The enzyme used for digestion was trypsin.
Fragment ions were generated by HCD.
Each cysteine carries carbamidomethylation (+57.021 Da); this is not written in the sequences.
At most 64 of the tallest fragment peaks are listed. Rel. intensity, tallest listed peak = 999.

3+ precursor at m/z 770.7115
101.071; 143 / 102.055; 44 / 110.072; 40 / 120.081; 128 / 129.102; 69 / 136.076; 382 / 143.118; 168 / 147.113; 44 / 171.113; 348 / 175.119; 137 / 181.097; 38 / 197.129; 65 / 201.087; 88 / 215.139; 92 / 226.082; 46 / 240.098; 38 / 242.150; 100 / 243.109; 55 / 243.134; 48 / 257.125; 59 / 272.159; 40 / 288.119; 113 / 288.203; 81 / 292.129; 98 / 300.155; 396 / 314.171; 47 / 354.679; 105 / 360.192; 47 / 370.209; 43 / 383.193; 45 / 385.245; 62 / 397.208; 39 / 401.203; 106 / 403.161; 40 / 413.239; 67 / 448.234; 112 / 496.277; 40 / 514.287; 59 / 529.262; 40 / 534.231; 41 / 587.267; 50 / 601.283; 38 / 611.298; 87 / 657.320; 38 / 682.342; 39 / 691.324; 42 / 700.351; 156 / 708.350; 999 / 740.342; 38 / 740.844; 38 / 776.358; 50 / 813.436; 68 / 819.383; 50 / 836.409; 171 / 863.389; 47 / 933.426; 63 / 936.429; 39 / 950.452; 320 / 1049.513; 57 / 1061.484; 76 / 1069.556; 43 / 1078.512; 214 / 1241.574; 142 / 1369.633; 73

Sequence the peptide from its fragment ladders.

Precursor (3+) at m/z 770.7115: neutral mass 2309.113 Da.

With water plus a proton (19.018) as the starting point, the y ladder from the C-terminus reads:
y1 175.119: +156.101 = R
y2 288.203: +113.084 = L/I
y3 448.234: +160.031 = C(+57.02)
y4 611.298: +163.064 = Y
y5 708.350: +97.052 = P
y6 836.409: +128.059 = Q
y7 950.452: +114.043 = N
y8 1078.512: +128.060 = Q
y9 1241.574: +163.062 = Y
y10 1369.633: +128.059 = Q
Remainder from the last y ion to MH+: 940.49 = a gap, not read here

The b ladder begins at 1.007 (a proton) and is read from the N-terminus:
b2 171.113: +170.106 = a gap consistent with A + V, or G + L/I
b3 300.155: +129.042 = E
b4 413.239: +113.084 = L/I
b5 514.287: +101.048 = T
b(n) 700.351: +186.064 = a gap consistent with W, or A + D, or E + G
b(n) 813.436: +113.085 = L/I
b(n) 1069.556: +256.120 = perhaps Q + Q

Joining the ladders at b 813.436 and y 1369.633: 128.06 = Q

Putting the steps together: [170.106]ELT[186.064]LQQYQNQPYCLR. This is not a full sequence. Leu and Ile weigh the same, so both are written L.

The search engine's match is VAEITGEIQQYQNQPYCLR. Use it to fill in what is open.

- VA: calculated 170.106, observed 170.106
- GE: calculated 186.064, observed 186.064
Calculated mass 2309.111 Da; observed 2309.113 Da.

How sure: 99%
Ion assignments: 101.071: imm Q; 102.055: imm E; 136.076: imm Y; 143.118: a2; 171.113: b2; 175.119: y1; 197.129: internal IT-H2O; 201.087: internal AE; 215.139: internal IT; 242.150: internal IQ; 243.109: internal QN; 243.134: internal EI; 257.125: internal QQ; 272.159: a3; 288.119: internal TGE; 288.203: y2; 292.129: internal QY; 300.155: b3; 314.171: internal AEI; 354.679: y5(2+); 370.209: internal IQQ; 385.245: a4; 401.203: internal EITG; 413.239: b4; 448.234: y3; 496.277: b5-H2O; 514.287: b5; 534.231: internal QYQN; 611.298: y4; 682.342: b7-H2O; 691.324: y5-NH3; 700.351: b7; 708.350: y5; 813.436: b8; 819.383: y6-NH3; 836.409: y6; 933.426: y7-NH3; 950.452: y7; 1061.484: y8-NH3; 1069.556: b10; 1078.512: y8; 1241.574: y9; 1369.633: y10